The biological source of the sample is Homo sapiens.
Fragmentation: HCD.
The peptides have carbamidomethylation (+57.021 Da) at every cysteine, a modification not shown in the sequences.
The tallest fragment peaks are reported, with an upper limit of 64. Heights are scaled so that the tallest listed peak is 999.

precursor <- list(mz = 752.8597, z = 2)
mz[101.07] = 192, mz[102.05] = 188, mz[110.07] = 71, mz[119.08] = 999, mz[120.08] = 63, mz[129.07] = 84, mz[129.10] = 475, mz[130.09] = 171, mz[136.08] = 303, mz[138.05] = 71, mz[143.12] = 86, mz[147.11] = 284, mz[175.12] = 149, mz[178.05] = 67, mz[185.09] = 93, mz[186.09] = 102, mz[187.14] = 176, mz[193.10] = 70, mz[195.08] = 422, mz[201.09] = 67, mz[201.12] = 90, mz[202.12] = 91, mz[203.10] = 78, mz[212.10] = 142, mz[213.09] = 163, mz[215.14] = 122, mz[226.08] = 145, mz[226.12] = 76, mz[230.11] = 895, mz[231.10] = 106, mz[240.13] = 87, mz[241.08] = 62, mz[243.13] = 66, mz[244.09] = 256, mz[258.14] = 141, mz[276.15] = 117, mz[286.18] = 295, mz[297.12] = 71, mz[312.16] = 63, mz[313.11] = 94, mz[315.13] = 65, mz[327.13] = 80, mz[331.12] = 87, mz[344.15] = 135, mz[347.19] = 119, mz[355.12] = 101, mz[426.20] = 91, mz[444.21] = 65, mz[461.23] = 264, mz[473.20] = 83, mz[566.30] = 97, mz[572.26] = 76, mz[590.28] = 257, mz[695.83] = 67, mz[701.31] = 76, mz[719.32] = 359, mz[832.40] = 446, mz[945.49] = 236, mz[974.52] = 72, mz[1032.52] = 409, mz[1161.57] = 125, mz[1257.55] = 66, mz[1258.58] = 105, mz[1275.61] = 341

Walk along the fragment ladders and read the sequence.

A precursor at m/z 752.8597 with charge 2+ means a neutral mass of 1503.705 Da.

Reading from the C-terminal end, the y series starts at water plus a proton (19.018):
y1 147.11: +128.09 = K
y2 276.15: +129.04 = E
y3 347.19: +71.04 = A
y4 461.23: +114.04 = N
y5 590.28: +129.05 = E
y6 719.32: +129.04 = E
y7 832.40: +113.08 = L/I
y8 945.49: +113.09 = L/I
y9 1032.52: +87.03 = S
y10 1161.57: +129.05 = E
y11 1275.61: +114.04 = N
How far from the last y ion to MH+? 229.10 = maybe Q + T; order not shown

Reading from the N-terminal end, the b series starts at a proton (1.007):
b2 230.11: +229.10 = maybe Q + T; order not shown
b3 344.15: +114.04 = N
b4 473.20: +129.05 = E

Reading, N- to C-terminus: [229.10 Da]NESLLEENAEK (unresolved stretches are given as masses). L is written for L/I.

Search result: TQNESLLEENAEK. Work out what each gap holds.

229.10 Da is TQ, whose residues add up to 229.106.
The peptide's calculated mass is 1503.705 Da.

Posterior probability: 0.99
Assignments:
101.07 → imm(Q)
102.05 → imm(E)
129.10 → y1-H2O
130.09 → y1-NH3
147.11 → y1
186.09 → int. NA
201.09 → int. AE
201.12 → int. SL
202.12 → a2
212.10 → b2-H2O
213.09 → b2-NH3
215.14 → int. LE-CO
226.08 → int. NE-H2O
230.11 → b2
243.13 → int. LE
244.09 → int. NE
258.14 → y2-H2O
276.15 → y2
297.12 → int. ENA-H2O
313.11 → int. NES-H2O
315.13 → int. ENA
327.13 → b3-NH3
331.12 → int. NES
344.15 → b3
347.19 → y3
444.21 → y4-NH3
461.23 → y4
473.20 → b4
572.26 → y5-H2O
590.28 → y5
701.31 → y6-H2O
719.32 → y6
832.40 → y7
945.49 → y8
1032.52 → y9
1161.57 → y10
1258.58 → y11-NH3
1275.61 → y11